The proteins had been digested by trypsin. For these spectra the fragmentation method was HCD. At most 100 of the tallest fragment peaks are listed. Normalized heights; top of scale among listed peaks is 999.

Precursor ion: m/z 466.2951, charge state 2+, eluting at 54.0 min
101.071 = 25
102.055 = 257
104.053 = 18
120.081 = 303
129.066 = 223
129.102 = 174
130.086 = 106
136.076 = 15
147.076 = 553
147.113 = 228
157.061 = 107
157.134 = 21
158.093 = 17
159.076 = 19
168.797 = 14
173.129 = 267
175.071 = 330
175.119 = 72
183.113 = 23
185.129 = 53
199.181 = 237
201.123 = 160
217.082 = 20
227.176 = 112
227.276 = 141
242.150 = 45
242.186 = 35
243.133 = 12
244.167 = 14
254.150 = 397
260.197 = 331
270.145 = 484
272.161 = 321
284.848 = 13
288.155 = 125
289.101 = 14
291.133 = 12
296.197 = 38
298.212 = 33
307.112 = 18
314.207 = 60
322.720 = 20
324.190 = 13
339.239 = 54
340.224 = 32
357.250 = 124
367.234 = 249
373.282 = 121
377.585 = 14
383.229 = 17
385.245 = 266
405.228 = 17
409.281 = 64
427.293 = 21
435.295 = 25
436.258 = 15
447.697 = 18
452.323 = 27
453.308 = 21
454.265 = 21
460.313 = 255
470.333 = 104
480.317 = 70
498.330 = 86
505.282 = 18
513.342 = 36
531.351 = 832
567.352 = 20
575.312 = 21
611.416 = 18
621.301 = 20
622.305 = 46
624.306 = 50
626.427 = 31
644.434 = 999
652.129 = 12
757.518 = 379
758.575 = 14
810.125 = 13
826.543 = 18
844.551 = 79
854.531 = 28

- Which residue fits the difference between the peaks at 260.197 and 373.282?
  Observed 113.085, residue mass 113.084, matched to leucine or isoleucine (L/I).

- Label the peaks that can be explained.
  - 147.11: y1 +K
- 260.20: y2 +L
- 373.28: y3 +L
- 460.31: y4 +S
- 531.35: y5 +A
- 644.43: y6 +L
- 322.72: y6++
- 757.52: y7 +L
- 844.55: y8 +S
- 175.07: b2 +SS
- 288.16: b3 +L
- 129.10: y1-H2O
- 130.09: y1-NH3
- 242.19: y2-H2O
- 513.34: y5-H2O
- 626.43: y6-H2O
- 314.21: y6-NH3++
- 826.54: y8-H2O
- 157.06: b2-H2O
- 270.15: b3-H2O
- 383.23: b4-H2O
- 454.27: b5-H2O
- 147.08: a2
- 157.13: int LA-CO
- 159.08: int AS
- 173.13: int SL-CO
- 183.11: int SL-H2O
- 185.13: int LA
- 199.18: int LL-CO
- 201.12: int SL
- 227.18: int LL
- 254.15: int LAS-H2O
- 272.16: int LAS
- 298.21: int LLA
- 385.25: int SLLA

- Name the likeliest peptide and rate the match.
  SSLLASLLK (99%)

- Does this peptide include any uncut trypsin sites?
  No.

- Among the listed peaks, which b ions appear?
  b2 and b3.